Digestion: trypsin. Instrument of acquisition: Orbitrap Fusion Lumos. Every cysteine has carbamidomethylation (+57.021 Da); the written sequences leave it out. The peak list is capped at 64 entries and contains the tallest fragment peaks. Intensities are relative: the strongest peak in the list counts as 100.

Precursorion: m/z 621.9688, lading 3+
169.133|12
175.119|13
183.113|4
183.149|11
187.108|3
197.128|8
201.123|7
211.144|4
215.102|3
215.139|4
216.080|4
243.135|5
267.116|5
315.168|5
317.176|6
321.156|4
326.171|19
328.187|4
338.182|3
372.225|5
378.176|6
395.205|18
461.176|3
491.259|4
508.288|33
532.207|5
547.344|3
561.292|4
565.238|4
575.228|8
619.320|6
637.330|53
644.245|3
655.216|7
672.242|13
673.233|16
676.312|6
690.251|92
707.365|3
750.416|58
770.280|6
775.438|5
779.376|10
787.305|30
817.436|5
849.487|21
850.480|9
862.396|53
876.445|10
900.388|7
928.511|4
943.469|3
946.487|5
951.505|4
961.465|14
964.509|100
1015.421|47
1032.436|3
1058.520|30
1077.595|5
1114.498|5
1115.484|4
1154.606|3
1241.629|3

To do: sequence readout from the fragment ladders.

Given a precursor m/z of 621.9688 and a charge of 3+, the neutral mass equals 1862.885 Da.

The y series is read from the C-terminus and starts from water plus a proton (19.018):
y1 175.119: +156.101 = R
y2 338.182: +163.063 = Y
y3 395.205: +57.023 = G
y4 508.288: +113.083 = L/I
y5 637.330: +129.042 = E
y6 750.416: +113.086 = L/I
y7 849.487: +99.071 = V
y8 964.509: +115.022 = D
y9 1077.595: +113.086 = L/I
How far from the last y ion to MH+? 786.30 = a stretch that the mass alone does not identify

Beginning at a proton (1.007), read the b ions from the N-terminus:
b? 575.228: +574.221 = a stretch that the mass alone does not identify
b? 690.251: +115.023 = D
b? 787.305: +97.054 = P
b? 900.388: +113.083 = L/I
b? 1015.421: +115.033 = D

Together the steps give [574.221 Da]DPLDVLELGYR, with each open stretch written as its mass. Read L as L or I.

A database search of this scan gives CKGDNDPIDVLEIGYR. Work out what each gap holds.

- C[Carbamidomethyl]KGDN: calculated 574.217, observed 574.221
Calculated mass 1862.883 Da; observed 1862.885 Da.

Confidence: confident, 99%
Matched peaks: y1 = 175.119 | y2 = 338.182 | y3 = 395.205 | y4 = 508.288 | y5 = 637.330 | y6 = 750.416 | y7 = 849.487 | y8 = 964.509 | y9 = 1077.595 | b5 = 575.228 | b6 = 690.251 | b7 = 787.305 | b8 = 900.388 | b9 = 1015.421 | y2-NH3 = 321.156 | y3-NH3 = 378.176 | y4-NH3 = 491.259 | y5-H2O = 619.320 | y14-H2O(2+) = 779.376 | b6-H2O = 672.242 | b7-NH3 = 770.280 | internal PI-CO = 183.149 | internal DV-CO = 187.108 | internal PI = 211.144 | internal DV = 215.102 | internal LE-CO = 215.139 | internal LE = 243.135 | internal DPI = 326.171 | internal IDV = 328.187
Probable second peptide in the scan: LAPVWDELGDK/2 at m/z 621.82, with y5 = 561.292 | y6 = 676.312 | y7 = 862.396 | y8 = 961.465 | y9 = 1058.520